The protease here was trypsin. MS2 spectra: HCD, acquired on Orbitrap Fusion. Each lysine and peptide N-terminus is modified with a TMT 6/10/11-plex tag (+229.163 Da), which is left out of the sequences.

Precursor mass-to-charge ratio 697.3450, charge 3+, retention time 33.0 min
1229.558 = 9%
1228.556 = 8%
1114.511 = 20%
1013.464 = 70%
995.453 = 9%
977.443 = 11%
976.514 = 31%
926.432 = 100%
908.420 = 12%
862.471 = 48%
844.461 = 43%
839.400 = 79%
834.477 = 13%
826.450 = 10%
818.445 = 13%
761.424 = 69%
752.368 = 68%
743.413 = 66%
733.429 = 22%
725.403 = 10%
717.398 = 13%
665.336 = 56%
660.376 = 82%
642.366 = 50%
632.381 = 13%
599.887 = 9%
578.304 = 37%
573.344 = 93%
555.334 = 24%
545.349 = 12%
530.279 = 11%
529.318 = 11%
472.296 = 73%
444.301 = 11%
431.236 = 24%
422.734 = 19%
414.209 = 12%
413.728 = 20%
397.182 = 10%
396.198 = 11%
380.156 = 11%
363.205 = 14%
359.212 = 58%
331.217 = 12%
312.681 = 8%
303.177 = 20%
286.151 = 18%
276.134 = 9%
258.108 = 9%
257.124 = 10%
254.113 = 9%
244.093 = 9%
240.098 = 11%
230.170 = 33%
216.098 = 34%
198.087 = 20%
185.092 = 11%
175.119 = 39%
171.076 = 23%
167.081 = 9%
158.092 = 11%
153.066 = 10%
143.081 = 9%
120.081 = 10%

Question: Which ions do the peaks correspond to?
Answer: y(1) at 175.119; y(2) at 303.177; y(3) at 431.236; y(4) at 578.304; y(5) at 665.336; y(6) at 752.368; y(7) at 839.400; y(8) at 926.432; y(9) at 1013.464; y(10) at 1114.511; y(11) at 1228.556; b(1) at 359.212; b(2) at 472.296; b(3) at 573.344; b(4) at 660.376; b(5) at 761.424; b(6) at 862.471; b(7) at 976.514; y(1)-17 at 158.092; y(2)-17 at 286.151; y(3)-17 at 414.209; y(8)-18 at 908.420; y(9)-18 at 995.453; b(3)-18 at 555.334; b(4)-18 at 642.366; b(5)-18 at 743.413; b(6)-18 at 844.461; a(1) at 331.217; a(2) at 444.301; a(3) at 545.349; a(4) at 632.381; a(5) at 733.429; a(6) at 834.477; internal TN-18 at 198.087; internal TN at 216.098; internal QQ at 257.124; internal FQ at 276.134; imm. F at 120.081; intact tag at 230.170; y(11) M+1 at 1229.558

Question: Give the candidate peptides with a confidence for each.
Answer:
1. ELTSTTNTSSSSSFQQR	99%